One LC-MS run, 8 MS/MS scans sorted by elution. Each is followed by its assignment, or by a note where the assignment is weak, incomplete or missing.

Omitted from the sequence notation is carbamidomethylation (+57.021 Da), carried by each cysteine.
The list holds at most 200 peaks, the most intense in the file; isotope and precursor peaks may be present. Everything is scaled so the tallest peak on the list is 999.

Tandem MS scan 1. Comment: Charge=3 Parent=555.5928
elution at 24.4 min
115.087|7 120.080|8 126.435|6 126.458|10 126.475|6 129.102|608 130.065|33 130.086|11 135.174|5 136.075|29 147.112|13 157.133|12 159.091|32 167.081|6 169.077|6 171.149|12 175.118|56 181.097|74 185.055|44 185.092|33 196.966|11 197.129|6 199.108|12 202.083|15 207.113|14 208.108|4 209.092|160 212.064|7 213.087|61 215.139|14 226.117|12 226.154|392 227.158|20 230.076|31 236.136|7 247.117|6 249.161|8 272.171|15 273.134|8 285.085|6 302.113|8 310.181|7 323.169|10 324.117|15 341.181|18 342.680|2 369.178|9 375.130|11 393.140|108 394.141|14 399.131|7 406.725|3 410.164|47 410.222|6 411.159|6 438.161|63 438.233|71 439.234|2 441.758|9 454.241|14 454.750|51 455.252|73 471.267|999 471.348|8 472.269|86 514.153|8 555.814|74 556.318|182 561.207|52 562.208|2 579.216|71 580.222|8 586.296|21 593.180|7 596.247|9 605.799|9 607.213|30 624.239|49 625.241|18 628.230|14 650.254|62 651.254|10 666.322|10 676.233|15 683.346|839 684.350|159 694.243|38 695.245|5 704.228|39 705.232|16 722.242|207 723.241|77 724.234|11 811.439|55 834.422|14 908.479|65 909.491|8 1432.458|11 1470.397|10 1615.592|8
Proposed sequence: EPDNWDPKPDPQAR, high, 90%
Share of listed intensity explained: 59%
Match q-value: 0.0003
Taxon: Sordaria macrospora
Order not shown by the fragments: E1-D6, P11-A13
Peaks accounted for: 159.091 (imm. W), 175.118 (y1), 185.092 (int(PD-CO)), 199.108 (a2), 202.083 (int(DN-CO)), 209.092 (b2-H2O), 213.087 (int(PD)), 226.117 (int(PQ)), 226.154 (int(PK)), 227.158 (int(PK) isotope), 230.076 (int(DN)), 236.136 (y4++), 302.113 (int(WD)), 324.117 (b3-H2O), 341.181 (int(DPK)), 438.161 (b4-H2O), 438.233 (int(DPKP)), 439.234 (int(DPKP) isotope), 454.241 (y4-NH3), 454.750 (y8++), 471.267 (y4), 472.269 (y4 isotope), 586.296 (y5), 624.239 (b5-H2O), 625.241 (b5-H2O isotope), 628.230 (int(PDNWD)), 666.322 (y6-NH3), 683.346 (y6), 684.350 (y6 isotope), 811.439 (y7)

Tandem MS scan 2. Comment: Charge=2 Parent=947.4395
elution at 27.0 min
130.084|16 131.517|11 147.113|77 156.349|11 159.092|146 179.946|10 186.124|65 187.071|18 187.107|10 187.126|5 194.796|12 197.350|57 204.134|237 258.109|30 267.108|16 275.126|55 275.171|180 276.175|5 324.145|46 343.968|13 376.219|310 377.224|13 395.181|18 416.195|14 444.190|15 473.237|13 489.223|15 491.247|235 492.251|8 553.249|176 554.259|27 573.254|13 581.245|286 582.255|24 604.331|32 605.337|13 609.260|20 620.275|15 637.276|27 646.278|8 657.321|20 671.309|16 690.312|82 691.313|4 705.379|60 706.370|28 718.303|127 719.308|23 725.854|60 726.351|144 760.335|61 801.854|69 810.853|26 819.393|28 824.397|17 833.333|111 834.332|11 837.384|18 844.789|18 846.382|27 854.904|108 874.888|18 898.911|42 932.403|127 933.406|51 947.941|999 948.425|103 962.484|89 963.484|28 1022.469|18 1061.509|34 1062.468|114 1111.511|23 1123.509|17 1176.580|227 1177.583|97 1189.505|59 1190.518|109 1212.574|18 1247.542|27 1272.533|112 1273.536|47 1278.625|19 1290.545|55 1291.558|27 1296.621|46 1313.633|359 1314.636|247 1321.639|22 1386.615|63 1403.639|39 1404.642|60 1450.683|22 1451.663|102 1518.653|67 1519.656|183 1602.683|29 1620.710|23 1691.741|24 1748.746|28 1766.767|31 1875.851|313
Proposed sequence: GEAWHHDVEQTIDTAGK, very high, 99%
Share of listed intensity explained: 60%
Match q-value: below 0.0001
Taxon: Sordaria macrospora
Order not shown by the fragments: G1-E2, E9-Q10
Peaks accounted for: 130.084 (y1-NH3), 147.113 (y1), 159.092 (imm. W), 186.124 (y2-H2O), 187.071 (b2), 187.107 (y2-NH3), 187.126 (y2-H2O isotope), 204.134 (y2), 258.109 (b3), 275.126 (int(HH)), 275.171 (y3), 276.175 (y3 isotope), 324.145 (int(WH)), 376.219 (y4), 377.224 (y4 isotope), 395.181 (int(AWH)), 416.195 (a4), 444.190 (b4), 473.237 (y5-H2O), 489.223 (int(HHDV)), 491.247 (y5), 492.251 (y5 isotope), 553.249 (a5), 581.245 (b5), 604.331 (y6), 605.337 (y6 isotope), 637.276 (b11-NH3++), 657.321 (y12++), 690.312 (a6), 691.313 (a6 isotope), 705.379 (y7), 718.303 (b6), 719.308 (b6 isotope), 725.854 (y13++), 801.854 (b14-NH3++), 833.333 (b7), 834.332 (b7 isotope), 932.403 (b8), 933.406 (b8 isotope), 962.484 (y9), 963.484 (y9 isotope), 1176.580 (y11), 1177.583 (y11 isotope), 1189.505 (b10), 1272.533 (b11-H2O), 1273.536 (b11-H2O isotope), 1290.545 (b11), 1291.558 (b11 isotope), 1296.621 (y12-NH3), 1313.633 (y12), 1314.636 (y12 isotope), 1386.615 (b12-NH3), 1403.639 (b12), 1404.642 (b12 isotope), 1450.683 (y13), 1518.653 (b13), 1602.683 (b14-NH3)

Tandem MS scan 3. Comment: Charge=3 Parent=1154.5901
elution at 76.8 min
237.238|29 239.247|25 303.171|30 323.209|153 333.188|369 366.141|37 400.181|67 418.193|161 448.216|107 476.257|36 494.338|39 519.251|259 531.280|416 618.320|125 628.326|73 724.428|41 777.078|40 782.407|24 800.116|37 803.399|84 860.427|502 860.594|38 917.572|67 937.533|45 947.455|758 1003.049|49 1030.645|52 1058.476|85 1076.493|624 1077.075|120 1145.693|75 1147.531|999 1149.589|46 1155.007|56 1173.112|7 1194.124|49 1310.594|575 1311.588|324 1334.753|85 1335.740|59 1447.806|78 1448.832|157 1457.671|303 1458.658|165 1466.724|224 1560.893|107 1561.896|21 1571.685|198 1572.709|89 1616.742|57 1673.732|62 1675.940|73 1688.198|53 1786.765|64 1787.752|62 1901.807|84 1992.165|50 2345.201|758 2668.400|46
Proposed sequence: SSKDLPPKTPLGLLLDNTNFYAESGGQVADTGR, very high, 99%
Share of listed intensity explained: 71%
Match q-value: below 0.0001
Taxon: Sordaria macrospora
Order not shown by the fragments: S1-K3, P7-L13, N17-T18, G26-Q27, T31-R33
Peaks accounted for: 303.171 (b3), 323.209 (int(PPK)), 333.188 (y3), 400.181 (b4-H2O), 418.193 (b4), 448.216 (y4), 519.251 (y5), 531.280 (b5), 618.320 (y6), 628.326 (b6), 724.428 (b14++), 803.399 (y8), 860.427 (y9), 937.533 (b18-NH3++), 947.455 (y10), 1003.049 (b19++), 1058.476 (y11-H2O), 1076.493 (y11), 1147.531 (y12), 1149.589 (b21-NH3++), 1310.594 (y13), 1311.588 (y13 isotope), 1334.753 (b13), 1457.671 (y14), 1571.685 (y15), 1675.940 (b16), 1786.765 (y17), 1901.807 (y18)

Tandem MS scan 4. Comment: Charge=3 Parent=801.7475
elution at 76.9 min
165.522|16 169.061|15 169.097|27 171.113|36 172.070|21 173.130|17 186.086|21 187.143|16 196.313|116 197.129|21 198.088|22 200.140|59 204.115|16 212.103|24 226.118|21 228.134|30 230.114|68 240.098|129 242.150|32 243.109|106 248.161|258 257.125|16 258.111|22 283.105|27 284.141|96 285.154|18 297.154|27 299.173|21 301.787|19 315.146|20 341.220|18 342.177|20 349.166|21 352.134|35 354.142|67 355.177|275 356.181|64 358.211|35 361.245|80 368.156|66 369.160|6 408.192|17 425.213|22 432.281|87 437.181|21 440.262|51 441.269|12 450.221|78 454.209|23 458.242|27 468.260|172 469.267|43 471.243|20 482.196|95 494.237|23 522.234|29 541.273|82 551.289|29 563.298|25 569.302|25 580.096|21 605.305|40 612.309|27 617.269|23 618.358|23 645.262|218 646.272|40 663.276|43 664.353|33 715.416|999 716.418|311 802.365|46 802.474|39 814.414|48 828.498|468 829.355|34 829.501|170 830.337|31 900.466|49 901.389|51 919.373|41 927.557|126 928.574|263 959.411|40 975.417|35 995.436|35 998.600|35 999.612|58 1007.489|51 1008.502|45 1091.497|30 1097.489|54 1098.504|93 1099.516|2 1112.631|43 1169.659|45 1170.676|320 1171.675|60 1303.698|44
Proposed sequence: EQQNYTTAGLQGNAVIPWAITK, very high, 99%
Share of listed intensity explained: 62%
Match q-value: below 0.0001
Taxon: Sordaria macrospora
Order not shown by the fragments: E1-Q2, Q3-Y5, T6-Q11, T21-K22
Peaks accounted for: 171.113 (int(GL)), 172.070 (int(GN)), 186.086 (int(QG)), 230.114 (a2), 240.098 (b2-H2O), 242.150 (int(LQ)), 243.109 (int(QN)), 248.161 (y2), 257.125 (int(QQ)), 258.111 (b2), 284.141 (int(PW)), 285.154 (int(NAV)), 299.173 (int(GLQ)), 342.177 (int(GNAV)), 355.177 (int(PWA)), 356.181 (int(PWA) isotope), 358.211 (y6++), 361.245 (y3), 368.156 (b3-H2O), 369.160 (b3-H2O isotope), 432.281 (y4), 468.260 (int(IPWA)), 469.267 (int(IPWA) isotope), 482.196 (b4-H2O), 618.358 (y5), 645.262 (b5-H2O), 646.272 (b5-H2O isotope), 663.276 (b5), 715.416 (y6), 716.418 (y6 isotope), 828.498 (y7), 829.501 (y7 isotope), 919.373 (b8-NH3), 927.557 (y8), 975.417 (b9-H2O), 998.600 (y9), 1112.631 (y10), 1169.659 (y11)

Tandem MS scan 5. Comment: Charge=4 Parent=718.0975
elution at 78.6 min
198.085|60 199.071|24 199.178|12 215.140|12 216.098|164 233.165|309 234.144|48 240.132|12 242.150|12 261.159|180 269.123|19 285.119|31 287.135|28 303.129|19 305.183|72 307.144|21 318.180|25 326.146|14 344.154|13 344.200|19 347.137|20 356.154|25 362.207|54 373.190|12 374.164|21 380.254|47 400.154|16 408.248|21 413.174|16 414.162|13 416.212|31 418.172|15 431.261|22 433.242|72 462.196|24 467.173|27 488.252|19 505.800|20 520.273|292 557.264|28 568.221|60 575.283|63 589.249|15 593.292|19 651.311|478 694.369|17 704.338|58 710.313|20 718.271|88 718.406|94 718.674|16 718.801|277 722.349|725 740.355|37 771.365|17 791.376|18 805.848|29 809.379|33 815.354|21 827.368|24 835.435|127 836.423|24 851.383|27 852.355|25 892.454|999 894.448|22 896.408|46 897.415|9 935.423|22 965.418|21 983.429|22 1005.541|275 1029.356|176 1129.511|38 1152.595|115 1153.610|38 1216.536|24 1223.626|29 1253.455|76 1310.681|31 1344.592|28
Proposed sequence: LFTSGSFSSSQSQSQSAFIGLAMSQASK, very high, 99%
Share of listed intensity explained: 75%
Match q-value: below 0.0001
Taxon: Sordaria macrospora
Order not shown by the fragments: L1-F2, S4-S6, S8-Q11, S14-Q15, S27-K28
Peaks accounted for: 216.098 (int(SQ)), 233.165 (a2), 234.144 (y2), 242.150 (int(GLA)), 261.159 (b2), 269.123 (int(QSA-H2O)), 285.119 (int(SSQ-H2O)), 287.135 (int(QSA)), 303.129 (int(SSQ)), 305.183 (y3), 318.180 (int(FIG)), 326.146 (int(QSQ-H2O)), 344.154 (int(QSQ)), 344.200 (b3-H2O), 347.137 (int(MSQ)), 362.207 (b3), 373.190 (int(GLAM)), 374.164 (int(SQSA)), 416.212 (y4-NH3), 418.172 (int(AMSQ)), 433.242 (y4), 488.252 (b5-H2O), 520.273 (y5), 575.283 (b6-H2O), 593.292 (b6), 651.311 (y6), 704.338 (y7-H2O), 722.349 (y7), 740.355 (b7), 809.379 (b8-H2O), 835.435 (y8), 892.454 (y9), 896.408 (b9-H2O), 897.415 (b9-H2O isotope), 983.429 (b10-H2O), 1005.541 (y10), 1129.511 (b11), 1152.595 (y11), 1216.536 (b12), 1223.626 (y12), 1310.681 (y13), 1344.592 (b13)

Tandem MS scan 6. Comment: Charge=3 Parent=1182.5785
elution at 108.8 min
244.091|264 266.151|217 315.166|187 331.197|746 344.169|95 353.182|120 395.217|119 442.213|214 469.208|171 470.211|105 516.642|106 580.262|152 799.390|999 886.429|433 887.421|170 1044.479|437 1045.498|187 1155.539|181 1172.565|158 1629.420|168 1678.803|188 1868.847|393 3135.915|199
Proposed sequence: GADVPFPPAFPSLFSFPPASSASVQSASPNQEPSK, low, 60%
Peaks accounted for: 244.091 (b3), 266.151 (int(PPA)), 315.166 (int(SVQ)), 331.197 (y3), 353.182 (int(PPAS)), 799.390 (y7), 886.429 (y8), 1044.479 (y10), 1155.539 (y11-NH3), 1172.565 (y11)

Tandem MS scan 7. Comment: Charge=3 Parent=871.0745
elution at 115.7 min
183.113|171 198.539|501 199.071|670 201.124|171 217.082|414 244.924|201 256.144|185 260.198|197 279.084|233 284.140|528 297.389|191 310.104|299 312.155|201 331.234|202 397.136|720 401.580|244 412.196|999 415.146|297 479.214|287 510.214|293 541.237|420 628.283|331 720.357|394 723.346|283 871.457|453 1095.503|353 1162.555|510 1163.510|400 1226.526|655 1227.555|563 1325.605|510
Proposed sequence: ESESLPWQESLVMM[Oxidation]EVMEEALK, high, 85%
Share of listed intensity explained: 43%
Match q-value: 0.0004
Taxon: Sordaria macrospora
Order not shown by the fragments: E1-S2, E3-L11, M14-V16, M17-E19, L21-K22
Peaks accounted for: 199.071 (b2-H2O), 217.082 (b2), 260.198 (y2), 331.234 (y3), 412.196 (int(PWQ)), 415.146 (b4-H2O), 541.237 (int(PWQE)), 720.357 (y6), 1095.503 (y9), 1226.526 (y10), 1325.605 (y11)

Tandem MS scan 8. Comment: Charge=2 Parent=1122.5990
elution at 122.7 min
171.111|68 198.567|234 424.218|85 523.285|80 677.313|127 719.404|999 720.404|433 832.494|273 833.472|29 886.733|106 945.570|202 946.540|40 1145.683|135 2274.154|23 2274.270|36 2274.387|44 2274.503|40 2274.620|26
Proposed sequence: AVYDLDFFQSILLPVVNYK, high, 90%
Share of listed intensity explained: 81%
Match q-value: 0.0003
Taxon: Sordaria macrospora
Order not shown by the fragments: A1-V2, Y3-D6, F7-Q9, S10-I11, P14-V15, N17-K19
Peaks accounted for: 171.111 (b2), 424.218 (y3), 523.285 (y4), 677.313 (b6), 719.404 (y6), 720.404 (y6 isotope), 832.494 (y7), 945.570 (y8), 1145.683 (y10)

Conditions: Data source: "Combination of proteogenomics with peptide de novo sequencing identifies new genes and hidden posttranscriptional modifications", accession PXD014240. The specimen is from Sordaria macrospora. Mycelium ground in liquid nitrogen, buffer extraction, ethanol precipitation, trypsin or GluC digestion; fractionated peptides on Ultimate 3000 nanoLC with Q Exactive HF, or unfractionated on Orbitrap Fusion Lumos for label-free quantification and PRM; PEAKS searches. The sample: strain: R19027 (wild type); genotype: wild type; genome: PRJNA391581; material: mycelium; time: 7 days; medium: BMM liquid medium; method: trypsin digestion, pH 8. For digestion, trypsin was used.